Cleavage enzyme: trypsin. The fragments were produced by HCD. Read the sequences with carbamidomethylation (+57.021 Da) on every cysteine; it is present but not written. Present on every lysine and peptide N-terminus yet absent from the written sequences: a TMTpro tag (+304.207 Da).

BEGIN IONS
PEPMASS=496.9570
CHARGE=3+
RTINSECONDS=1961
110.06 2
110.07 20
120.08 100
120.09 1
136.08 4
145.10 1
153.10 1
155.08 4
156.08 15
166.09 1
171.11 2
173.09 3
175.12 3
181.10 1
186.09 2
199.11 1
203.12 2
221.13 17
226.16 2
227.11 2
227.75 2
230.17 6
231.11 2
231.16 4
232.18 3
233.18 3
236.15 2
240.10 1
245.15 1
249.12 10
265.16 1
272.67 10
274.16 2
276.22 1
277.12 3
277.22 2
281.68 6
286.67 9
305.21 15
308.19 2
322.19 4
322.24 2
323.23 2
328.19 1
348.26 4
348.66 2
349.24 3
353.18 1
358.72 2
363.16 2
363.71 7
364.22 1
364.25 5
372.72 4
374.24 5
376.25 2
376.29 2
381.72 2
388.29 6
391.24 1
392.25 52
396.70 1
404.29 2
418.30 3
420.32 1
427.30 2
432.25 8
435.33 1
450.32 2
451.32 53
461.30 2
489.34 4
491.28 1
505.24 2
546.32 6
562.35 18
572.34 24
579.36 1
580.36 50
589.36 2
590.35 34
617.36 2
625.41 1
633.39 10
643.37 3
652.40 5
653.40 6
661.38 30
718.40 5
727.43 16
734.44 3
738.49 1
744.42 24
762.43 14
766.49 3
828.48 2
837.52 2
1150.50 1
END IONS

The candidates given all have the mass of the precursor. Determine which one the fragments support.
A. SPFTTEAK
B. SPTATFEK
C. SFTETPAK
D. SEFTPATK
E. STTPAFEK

Candidate B. b and y ions matched in the spectrum: 3 for A, 10 for B, 3 for C, 3 for D and 7 for E.

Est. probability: 0.98
Identified fragments: Imm-F 120.08; int(TA-CO) 145.10; int(TA-H2O) 155.08; int(PT-CO) 171.11; int(TA) 173.09; int(PT-H2O) 181.10; int(PT) 199.11; int(TF-CO) 221.13; y1++ 226.16; int(TF-H2O) 231.11; int(TF) 249.12; int(FE) 277.12; y2-H2O++ 281.68; intact tag 305.21; y3++ 364.22; a1 364.25; b1 392.25; y1 451.32; a2 461.30; precursor-NH3+++ 491.28; a3 562.35; b3-H2O 572.34; y2 580.36; b3 590.35; a4 633.39; b4-H2O 643.37; b4 661.38; y3 727.43; a5 734.44; b5-H2O 744.42; b5 762.43; y4 828.48